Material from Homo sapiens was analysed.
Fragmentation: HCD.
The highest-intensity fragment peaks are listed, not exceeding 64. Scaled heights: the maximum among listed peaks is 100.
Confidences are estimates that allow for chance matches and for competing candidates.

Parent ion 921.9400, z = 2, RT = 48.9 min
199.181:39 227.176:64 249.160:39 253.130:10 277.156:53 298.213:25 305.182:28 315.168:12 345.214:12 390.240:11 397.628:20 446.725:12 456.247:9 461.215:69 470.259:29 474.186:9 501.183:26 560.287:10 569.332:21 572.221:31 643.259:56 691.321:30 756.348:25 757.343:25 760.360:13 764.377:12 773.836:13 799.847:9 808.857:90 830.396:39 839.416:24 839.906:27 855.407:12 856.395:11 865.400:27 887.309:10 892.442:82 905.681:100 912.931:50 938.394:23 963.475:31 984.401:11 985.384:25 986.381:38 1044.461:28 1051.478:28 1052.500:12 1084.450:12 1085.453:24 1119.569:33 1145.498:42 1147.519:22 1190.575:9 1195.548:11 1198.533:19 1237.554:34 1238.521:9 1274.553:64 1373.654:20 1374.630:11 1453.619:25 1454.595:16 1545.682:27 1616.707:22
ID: ILAGDVETHAEM(ox)VHSAF
ID confidence: confident, 99%
Modifications: oxidation on M12 | Molecular formula: C80H123N21O27S | Calculated monoisotopic mass: 1841.8618 Da | Backbone bonds with an ion: 9 of 16 | From protein: Adenylyl cyclase-associated protein 2 (CAP2, P40123) | Position in protein: 66-82
Marked peaks:
a(2)+: 199.181
b(2)+: 227.176
b(3)+: 298.213
y(4)+: 461.215
b(5)+: 470.259
y(5)+: 560.287
b(6)+: 569.332
b(14)++: 760.360
y(15)-H2O++: 799.847
y(15)++: 808.857
b(16)-H2O++: 830.396
y(16)-H2O++: 856.395
y(16)++: 865.400
p-H2O++: 912.931
y(9)+: 1044.461
y(11)+: 1274.553
y(14)+: 1545.682
y(15)+: 1616.707